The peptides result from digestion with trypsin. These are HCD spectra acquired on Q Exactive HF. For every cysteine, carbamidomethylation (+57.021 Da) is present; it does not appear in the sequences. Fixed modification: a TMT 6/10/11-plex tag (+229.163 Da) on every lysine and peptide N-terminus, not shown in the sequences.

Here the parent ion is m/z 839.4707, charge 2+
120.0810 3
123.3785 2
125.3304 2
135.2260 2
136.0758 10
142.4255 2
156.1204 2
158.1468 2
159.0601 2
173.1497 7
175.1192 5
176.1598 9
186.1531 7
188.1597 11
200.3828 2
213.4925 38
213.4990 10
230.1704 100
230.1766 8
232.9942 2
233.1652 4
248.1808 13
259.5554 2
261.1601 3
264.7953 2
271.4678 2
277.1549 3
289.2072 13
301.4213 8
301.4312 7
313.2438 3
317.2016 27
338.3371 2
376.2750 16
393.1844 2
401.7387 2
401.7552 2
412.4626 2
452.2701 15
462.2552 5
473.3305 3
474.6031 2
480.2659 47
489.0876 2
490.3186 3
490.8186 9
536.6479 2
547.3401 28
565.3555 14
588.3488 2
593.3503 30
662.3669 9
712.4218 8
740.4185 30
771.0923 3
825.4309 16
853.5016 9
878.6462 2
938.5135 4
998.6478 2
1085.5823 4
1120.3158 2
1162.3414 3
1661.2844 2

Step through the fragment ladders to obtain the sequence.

Precursor record: m/z 839.4707 | charge 2+ | neutral mass 1676.927 Da.

Here is the y series, read from the C-terminus and starting from water plus a proton (19.018):
y1 376.2750: +357.2572 = K(+229.16)
y2 490.3186: +114.0436 = N
y3 547.3401: +57.0215 = G
y4 662.3669: +115.0268 = D
y5 825.4309: +163.0640 = Y
y6 938.5135: +113.0826 = L/I
y7 1085.5823: +147.0688 = F
Gap from the last y ion to MH+: 592.35 = unidentified residues

b ladder as read from the N-terminus, with a proton (1.007) as the base:
b1 317.2016: +316.1943 = S with the terminal +229.16
b2 480.2659: +163.0643 = Y
b3 593.3503: +113.0844 = L/I
b4 740.4185: +147.0682 = F
b5 853.5016: +113.0831 = L/I

The peptide that matches is SYIFIYDGNK, with a calculated mass of 1676.918 Da. The mass differences alone cannot distinguish L from I.

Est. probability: 99%
Ion assignments: y1 +K at 376.2750, y2 +N at 490.3186, y3 +G at 547.3401, y4 +D at 662.3669, y5 +Y at 825.4309, y6 +I at 938.5135, y7 +F at 1085.5823, b1 +S at 317.2016, b2 +Y at 480.2659, b3 +I at 593.3503, b4 +F at 740.4185, b5 +I at 853.5016, b2-H2O at 462.2552, a1 at 289.2072, a2 at 452.2701, a3 at 565.3555, a4 at 712.4218, internal IF-CO at 233.1652, internal IF at 261.1601, internal YI at 277.1549, F immonium at 120.0810, Y immonium at 136.0758, cleaved tag at 230.1704